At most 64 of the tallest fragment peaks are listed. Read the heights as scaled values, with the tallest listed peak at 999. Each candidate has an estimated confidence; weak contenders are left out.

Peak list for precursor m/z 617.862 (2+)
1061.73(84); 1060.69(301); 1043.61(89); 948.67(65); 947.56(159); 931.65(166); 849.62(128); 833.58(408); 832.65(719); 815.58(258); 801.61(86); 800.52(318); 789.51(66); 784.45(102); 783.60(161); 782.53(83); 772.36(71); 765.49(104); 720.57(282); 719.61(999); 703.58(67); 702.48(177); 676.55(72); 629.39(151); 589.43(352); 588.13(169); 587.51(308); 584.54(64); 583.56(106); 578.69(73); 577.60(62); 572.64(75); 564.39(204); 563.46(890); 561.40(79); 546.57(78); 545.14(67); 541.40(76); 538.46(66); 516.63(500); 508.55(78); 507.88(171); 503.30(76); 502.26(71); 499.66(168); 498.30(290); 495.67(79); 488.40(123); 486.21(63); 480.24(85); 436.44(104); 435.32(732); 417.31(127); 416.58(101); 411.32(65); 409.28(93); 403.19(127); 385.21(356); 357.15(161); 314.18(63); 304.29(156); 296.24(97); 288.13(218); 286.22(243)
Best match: SDTVLLK[Carbamyl]FLR
Conf.: fairly confident
Mods: carbamylation on K7
Elemental formula: C56H95N15O16
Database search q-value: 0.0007
Protein: CRAL-TRIO domain-containing protein (CFC21_007516, A0A9R1DEE9)
Ion assignments: 286.22: b3-H2O | 288.13: y2 | 304.29: b3 | 385.21: b4-H2O | 403.19: b4 | 417.31: y3-H2O | 435.32: y3 | 436.44: y3 M+1 | 498.30: b5-H2O | 589.43: y4-NH3 | 629.39: b6 | 702.48: y5-NH3 | 703.58: y5-NH3 M+1 | 719.61: y5 | 720.57: y5 M+1 | 782.53: b7-H2O | 800.52: b7 | 801.61: b7 M+1 | 815.58: y6-NH3 | 832.65: y6 | 833.58: y6 M+1 | 931.65: y7 | 947.56: b8 | 948.67: b8 M+1 | 1043.61: b9-NH3 | 1060.69: b9 | 1061.73: b9 M+1

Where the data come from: The study covers Triticum aestivum and [Pennisetum] glaucum subsp. monodii. SDS/phenol protein extraction, SDS-PAGE pre-fractionation, in-gel trypsin digestion; 1 µg peptides on EASY-Spray C18 50 cm column, 90 min gradient, nESI-MS/MS on LTQ Orbitrap Elite, top-20 CID data-dependent acquisition; NSAF label-free quantification. Sample details: extract: total protein, SDS-PAGE pre-fractionated, in-gel tryptic digest. Enzyme used for proteolysis: trypsin. Acquired on LTQ Orbitrap Elite with CID. Fragment masses are of low resolution, good to about 0.5 m/z.